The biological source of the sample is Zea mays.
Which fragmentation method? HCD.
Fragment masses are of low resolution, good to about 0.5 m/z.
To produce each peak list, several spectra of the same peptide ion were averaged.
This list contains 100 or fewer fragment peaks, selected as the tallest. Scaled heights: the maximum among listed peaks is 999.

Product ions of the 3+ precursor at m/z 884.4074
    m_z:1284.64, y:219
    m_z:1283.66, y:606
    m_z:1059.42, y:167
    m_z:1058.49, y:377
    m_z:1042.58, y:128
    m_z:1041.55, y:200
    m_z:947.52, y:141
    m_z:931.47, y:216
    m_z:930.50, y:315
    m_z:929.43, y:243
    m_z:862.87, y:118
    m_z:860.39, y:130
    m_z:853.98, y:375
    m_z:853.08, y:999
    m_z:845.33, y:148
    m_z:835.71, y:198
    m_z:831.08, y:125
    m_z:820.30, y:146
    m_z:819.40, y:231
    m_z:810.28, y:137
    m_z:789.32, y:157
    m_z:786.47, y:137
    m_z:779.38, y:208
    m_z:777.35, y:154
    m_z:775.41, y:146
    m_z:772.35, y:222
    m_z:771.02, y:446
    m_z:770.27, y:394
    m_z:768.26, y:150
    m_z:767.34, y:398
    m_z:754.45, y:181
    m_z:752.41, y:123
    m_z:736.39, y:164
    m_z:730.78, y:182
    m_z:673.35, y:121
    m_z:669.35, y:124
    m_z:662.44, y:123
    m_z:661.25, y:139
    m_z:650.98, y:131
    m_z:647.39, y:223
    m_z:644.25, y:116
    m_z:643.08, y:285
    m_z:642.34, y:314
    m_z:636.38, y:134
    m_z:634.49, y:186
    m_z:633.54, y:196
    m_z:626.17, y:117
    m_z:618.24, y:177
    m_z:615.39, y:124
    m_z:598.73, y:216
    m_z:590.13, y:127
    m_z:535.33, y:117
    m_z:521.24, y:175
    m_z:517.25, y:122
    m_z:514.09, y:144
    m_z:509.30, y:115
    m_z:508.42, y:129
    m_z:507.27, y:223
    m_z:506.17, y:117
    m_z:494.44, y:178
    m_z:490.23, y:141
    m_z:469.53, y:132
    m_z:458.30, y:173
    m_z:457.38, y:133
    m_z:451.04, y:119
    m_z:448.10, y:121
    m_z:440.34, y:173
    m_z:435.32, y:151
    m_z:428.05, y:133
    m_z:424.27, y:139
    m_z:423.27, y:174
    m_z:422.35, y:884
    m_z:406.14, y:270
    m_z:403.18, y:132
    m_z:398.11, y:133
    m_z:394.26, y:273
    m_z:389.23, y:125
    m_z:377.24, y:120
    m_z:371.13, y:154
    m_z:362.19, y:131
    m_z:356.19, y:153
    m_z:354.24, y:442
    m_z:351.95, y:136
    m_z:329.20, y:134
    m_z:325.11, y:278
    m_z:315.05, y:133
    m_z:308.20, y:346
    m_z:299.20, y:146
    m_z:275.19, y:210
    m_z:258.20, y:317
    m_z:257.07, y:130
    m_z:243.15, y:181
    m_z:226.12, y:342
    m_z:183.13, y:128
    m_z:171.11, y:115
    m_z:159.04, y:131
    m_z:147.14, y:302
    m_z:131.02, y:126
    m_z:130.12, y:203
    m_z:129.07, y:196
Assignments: y1 at 147.14 | y2 at 275.19 | y3 at 406.14 | y4 at 507.27 | y5 at 636.38 | y6 at 767.34 | y7 at 930.50 | y8 at 1058.49 | y10 at 1283.66 | y10^2 at 642.34 | y14^2 at 853.08 | b2 at 159.04 | b7 at 661.25 | b8 at 789.32 | b10 at 947.52 | y1-17 at 130.12 | y2-17 at 258.20 | y3-17 at 389.23 | y4-17 at 490.23 | b4-18 at 356.19 | b8-17 at 772.35 | b10-18 at 929.43 | y6+i at 768.26 | y7+i at 931.47 | y8+i at 1059.42 | y10+i at 1284.64
Shortlist: {"SAQSTGEQGTPPLNPQQYMETMQK": "almost certain, 99%"}
Formula: C110H175N31O41S2; Monoisotopic mass: 2650.2003 Da; Bonds covered: 13 of 23